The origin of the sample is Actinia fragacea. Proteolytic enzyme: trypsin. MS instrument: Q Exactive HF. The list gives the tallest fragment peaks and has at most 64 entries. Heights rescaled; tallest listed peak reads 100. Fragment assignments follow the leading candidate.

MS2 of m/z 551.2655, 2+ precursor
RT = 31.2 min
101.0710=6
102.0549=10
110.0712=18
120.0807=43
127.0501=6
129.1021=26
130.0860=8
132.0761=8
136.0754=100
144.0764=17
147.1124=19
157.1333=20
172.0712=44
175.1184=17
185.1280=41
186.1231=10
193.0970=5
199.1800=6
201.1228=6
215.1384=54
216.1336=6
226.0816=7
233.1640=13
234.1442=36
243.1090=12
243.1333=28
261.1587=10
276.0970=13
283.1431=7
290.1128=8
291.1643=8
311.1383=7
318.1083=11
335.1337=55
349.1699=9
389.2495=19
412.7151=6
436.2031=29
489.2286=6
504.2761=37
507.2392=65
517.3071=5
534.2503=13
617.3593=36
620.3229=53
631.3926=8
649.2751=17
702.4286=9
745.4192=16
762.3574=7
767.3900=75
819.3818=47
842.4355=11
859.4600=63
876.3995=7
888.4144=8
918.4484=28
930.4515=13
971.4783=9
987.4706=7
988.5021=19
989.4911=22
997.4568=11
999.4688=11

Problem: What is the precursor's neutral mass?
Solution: It comes to 1100.516 Da, via (m/z − 1.00728) × 2.

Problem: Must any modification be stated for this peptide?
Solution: No.

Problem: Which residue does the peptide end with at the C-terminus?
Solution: Lysine, i.e. K.

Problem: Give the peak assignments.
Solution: 147.1124 = y1 +K; 234.1442 = y2 +S; 349.1699 = y3 +D; 436.2031 = y4 +S; 507.2392 = y5 +A; 620.3229 = y6 +I; 767.3900 = y7 +F; 930.4515 = y8 +Y; 987.4706 = y9 +G; 172.0712 = b2 +NG; 335.1337 = b3 +Y; 129.1021 = y1-H2O; 130.0860 = y1-NH3; 216.1336 = y2-H2O; 489.2286 = y5-H2O; 318.1083 = b3-NH3; 144.0764 = a2; 157.1333 = internal IA-CO; 185.1280 = internal IA; 233.1640 = internal FI-CO; 261.1587 = internal FI; 283.1431 = internal YF-CO; 311.1383 = internal YF; 120.0807 = Imm-F; 136.0754 = Imm-Y

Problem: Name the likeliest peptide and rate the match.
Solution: NGYFIASDSK, 99%
Further peaks fit a co-eluting peptide: LENQIDTLR [z=2] - 175.1184 = y1; 243.1333 = b2; 389.2495 = y3; 504.2761 = y4; 617.3593 = y5; 745.4192 = y6; 859.4600 = y7; 988.5021 = y8